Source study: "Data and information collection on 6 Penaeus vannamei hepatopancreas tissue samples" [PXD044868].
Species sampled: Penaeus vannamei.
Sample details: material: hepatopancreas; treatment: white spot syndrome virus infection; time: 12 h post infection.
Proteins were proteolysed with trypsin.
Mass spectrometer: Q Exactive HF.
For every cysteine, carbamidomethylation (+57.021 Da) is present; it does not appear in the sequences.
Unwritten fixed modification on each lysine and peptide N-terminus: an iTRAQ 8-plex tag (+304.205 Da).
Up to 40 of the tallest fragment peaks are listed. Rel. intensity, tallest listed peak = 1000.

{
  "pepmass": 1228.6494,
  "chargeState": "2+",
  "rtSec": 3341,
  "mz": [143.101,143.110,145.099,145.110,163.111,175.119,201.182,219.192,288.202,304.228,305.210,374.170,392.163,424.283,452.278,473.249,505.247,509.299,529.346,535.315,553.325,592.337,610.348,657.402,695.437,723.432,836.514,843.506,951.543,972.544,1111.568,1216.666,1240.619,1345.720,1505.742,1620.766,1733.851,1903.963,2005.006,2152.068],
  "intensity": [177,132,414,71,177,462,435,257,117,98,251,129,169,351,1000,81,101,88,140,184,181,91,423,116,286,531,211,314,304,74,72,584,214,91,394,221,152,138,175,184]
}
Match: FTGLIDCEPFESVQGAILR, probability 0.99
Modified residues: only the fixed ones; Elemental formula: C103[13C]7H174N27[15N]O33S; Theoretical neutral mass: 2455.2724 Da; Precursor error: +4.8 ppm; Intensity explained: 77%; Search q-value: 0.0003; Order not shown by the fragments: P9-F10, S12-V13, G15-I17
Ion assignments: 175.119 is y_1; 288.202 is y_2; 305.210 is whole tag; 374.170 is internal EPF; 424.283 is a_1; 452.278 is b_1; 529.346 is y_5; 535.315 is b_2-H2O; 553.325 is b_2; 592.337 is b_3-H2O; 610.348 is b_3; 657.402 is y_6; 695.437 is a_4; 723.432 is b_4; 836.514 is b_5; 843.506 is y_8; 951.543 is b_6; 972.544 is y_9; 1111.568 is b_7; 1216.666 is y_11; 1240.619 is b_8; 1345.720 is y_12; 1505.742 is y_13; 1620.766 is y_14; 1733.851 is y_15; 1903.963 is y_17; 2005.006 is y_18; 2152.068 is b_17-NH3